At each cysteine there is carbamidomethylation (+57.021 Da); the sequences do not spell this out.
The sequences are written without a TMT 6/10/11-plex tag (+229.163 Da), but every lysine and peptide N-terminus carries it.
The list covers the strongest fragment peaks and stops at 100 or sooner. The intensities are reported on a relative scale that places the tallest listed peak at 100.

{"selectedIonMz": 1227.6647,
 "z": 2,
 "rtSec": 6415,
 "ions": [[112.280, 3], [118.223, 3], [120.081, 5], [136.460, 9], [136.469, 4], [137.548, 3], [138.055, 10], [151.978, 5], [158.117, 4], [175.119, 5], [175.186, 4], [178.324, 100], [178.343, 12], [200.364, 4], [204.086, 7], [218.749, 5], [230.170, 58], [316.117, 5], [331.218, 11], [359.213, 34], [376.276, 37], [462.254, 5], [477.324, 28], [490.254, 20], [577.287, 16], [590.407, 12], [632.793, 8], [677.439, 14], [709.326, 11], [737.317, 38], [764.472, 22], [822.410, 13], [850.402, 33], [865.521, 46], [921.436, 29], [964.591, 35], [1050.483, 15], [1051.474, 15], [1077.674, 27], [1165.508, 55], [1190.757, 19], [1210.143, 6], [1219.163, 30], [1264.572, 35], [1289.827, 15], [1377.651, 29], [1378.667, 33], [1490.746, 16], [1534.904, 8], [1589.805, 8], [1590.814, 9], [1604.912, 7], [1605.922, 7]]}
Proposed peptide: EMSCIAEDVIIVTSSLTK
Match confidence: 99%
Not ruled out: none found
PTMs: only the fixed ones | Formula: C100[13C]8H186N22[15N]2O35S2 | Monoisotopic mass: 2453.3163 Da | Precursor error: -0.6 ppm | Backbone bonds with an ion: 17 of 17 | Protein: Coatomer subunit gamma-1 (COPG1, Q9Y678) | Taxon: Homo sapiens
Peaks accounted for: 230.170 cleaved tag | 1165.508 b8 | 865.521 y6 | 737.317 b4 | 376.276 y1 | 1264.572 b9 | 964.591 y7 | 359.213 b1 | 850.402 b5 | 1219.163 prec-NH3++ | 921.436 b6 | 1377.651 b10 | 477.324 y2 | 1077.674 y8 | 764.472 y5 | 490.254 b2 | 1190.757 y9 | 577.287 b3 | 1490.746 b11 | 1050.483 b7 | 1289.827 y10 | 677.439 y4 | 822.410 a5 | 590.407 y3 | 331.218 a1 | 709.326 a4 | 1590.814 b12 isotope | 1589.805 b12 | 316.117 internal AED | 462.254 a2

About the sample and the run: Organism(s): Homo sapiens. Conditions of this sample: material: cultured cells. The enzyme used for digestion was trypsin. Fragmentation was carried out by HCD, with Orbitrap Fusion Lumos as the instrument.